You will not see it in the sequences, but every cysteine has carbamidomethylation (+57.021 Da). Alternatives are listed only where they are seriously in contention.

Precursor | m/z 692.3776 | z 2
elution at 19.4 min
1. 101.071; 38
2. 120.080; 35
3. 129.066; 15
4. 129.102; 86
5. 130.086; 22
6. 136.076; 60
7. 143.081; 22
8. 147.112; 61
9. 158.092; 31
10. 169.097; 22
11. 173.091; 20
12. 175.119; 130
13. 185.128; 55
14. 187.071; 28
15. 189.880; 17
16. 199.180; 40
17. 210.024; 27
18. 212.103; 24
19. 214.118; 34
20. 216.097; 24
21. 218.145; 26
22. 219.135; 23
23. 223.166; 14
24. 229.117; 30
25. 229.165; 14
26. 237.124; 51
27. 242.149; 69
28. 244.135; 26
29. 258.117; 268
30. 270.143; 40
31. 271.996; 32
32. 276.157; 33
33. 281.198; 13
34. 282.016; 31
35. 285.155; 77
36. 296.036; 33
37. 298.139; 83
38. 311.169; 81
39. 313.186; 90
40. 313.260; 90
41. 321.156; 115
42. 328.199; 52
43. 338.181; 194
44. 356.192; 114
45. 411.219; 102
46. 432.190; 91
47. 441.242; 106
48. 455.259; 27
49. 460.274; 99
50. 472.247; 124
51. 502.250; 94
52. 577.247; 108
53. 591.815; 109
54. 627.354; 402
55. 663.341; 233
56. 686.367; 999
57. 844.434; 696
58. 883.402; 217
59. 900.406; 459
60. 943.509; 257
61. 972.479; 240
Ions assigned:
y1 +K: 147.112
y2 +E: 276.157
y4 +AL: 460.274
y6 +PE: 686.367
y8 +GT: 844.434
y9 +V: 943.509
b2 +AL: 185.128
b3 +Q: 313.186
b4 +Q: 441.242
y1-H2O: 129.102
y1-NH3: 130.086
int QVG: 285.155
int PEA: 298.139
int QQV: 356.192
int PEAL: 411.219
Q immonium: 101.071
Plausible peptides:
- ALQQVGTPEALEK	99%
Mods: none
Calculated mass: 1382.7405 Da
Precursor mass error: +0.1 ppm
Bond coverage: 8 of 12
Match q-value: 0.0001
Protein match: Uncharacterized protein (CHLRE_13g586200v5, A8HUJ5)
Residues: 55-67
Neutral mass: 1382.741 Da

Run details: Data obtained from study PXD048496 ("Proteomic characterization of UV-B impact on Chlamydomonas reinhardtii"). Sample from Chlamydomonas reinhardtii. The sample: material: cells, membrane-enriched pellet; treatment: UV-B; time: 16 h; medium: High Salt Medium. The protein sample was treated with trypsin for digestion. Data acquired on Q Exactive HF.